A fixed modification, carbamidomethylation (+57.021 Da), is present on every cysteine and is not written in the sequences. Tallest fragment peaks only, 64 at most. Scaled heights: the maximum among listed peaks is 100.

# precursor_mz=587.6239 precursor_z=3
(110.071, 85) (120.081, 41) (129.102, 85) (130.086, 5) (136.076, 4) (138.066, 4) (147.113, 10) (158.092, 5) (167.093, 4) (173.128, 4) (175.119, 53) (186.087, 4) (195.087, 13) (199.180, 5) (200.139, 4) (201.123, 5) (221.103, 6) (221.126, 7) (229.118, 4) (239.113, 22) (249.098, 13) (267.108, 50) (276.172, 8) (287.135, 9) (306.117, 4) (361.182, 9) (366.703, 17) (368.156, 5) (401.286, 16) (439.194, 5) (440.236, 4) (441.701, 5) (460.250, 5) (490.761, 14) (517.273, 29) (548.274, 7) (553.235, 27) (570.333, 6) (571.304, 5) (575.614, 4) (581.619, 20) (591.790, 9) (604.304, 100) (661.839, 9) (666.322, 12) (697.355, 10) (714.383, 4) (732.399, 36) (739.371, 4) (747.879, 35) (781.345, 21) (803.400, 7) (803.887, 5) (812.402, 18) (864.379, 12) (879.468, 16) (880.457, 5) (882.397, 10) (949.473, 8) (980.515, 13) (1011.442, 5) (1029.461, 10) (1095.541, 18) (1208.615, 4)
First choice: HETANIDTFKSGVADR
Conf.: 99%
Modifications: none
Matched intensity: 79%
Bonds covered: 14 of 15
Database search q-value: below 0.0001
Residues the ladder does not order: A14-D15
Peak assignments:
m/z 175.119: y1+
m/z 361.182: y3+
m/z 460.250: y4+
m/z 517.273: y5+
m/z 604.304: y6+
m/z 732.399: y7+
m/z 366.703: y7++
m/z 879.468: y8+
m/z 440.236: y8++
m/z 980.515: y9+
m/z 490.761: y9++
m/z 1095.541: y10+
m/z 548.274: y10++
m/z 1208.615: y11+
m/z 661.839: y12++
m/z 697.355: y13++
m/z 747.879: y14++
m/z 812.402: y15++
m/z 267.108: b2+
m/z 368.156: b3+
m/z 439.194: b4+
m/z 553.235: b5+
m/z 666.322: b6+
m/z 781.345: b7+
m/z 882.397: b8+
m/z 441.701: b8++
m/z 1029.461: b9+
m/z 158.092: y1-NH3+
m/z 714.383: y7-H2O+
m/z 739.371: y14-NH3++
m/z 803.400: y15-H2O++
m/z 803.887: y15-NH3++
m/z 249.098: b2-H2O+
m/z 864.379: b8-H2O+
m/z 1011.442: b9-H2O+
m/z 239.113: a2+
m/z 581.619: precursor-H2O+++
m/z 186.087: int AN
m/z 201.123: int ID-CO
m/z 229.118: int ID
m/z 276.172: int FK
m/z 287.135: int TAN
m/z 110.071: Imm-H
m/z 120.081: Imm-F

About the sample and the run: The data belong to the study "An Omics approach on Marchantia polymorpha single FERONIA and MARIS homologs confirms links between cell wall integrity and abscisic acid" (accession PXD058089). Sample source (organism): Marchantia polymorpha. Experimental condition: run type: fraction series; material: thallus with rhizoids; pooled conditions: Tak-1, Tak-2, Mpfer-1, Mpmri-1; extract: strong cation exchange fractionation; fraction: SCX fraction 8. Digestion was done with trypsin. The fragmentation method was HCD, and the measurements were made on Q Exactive Plus.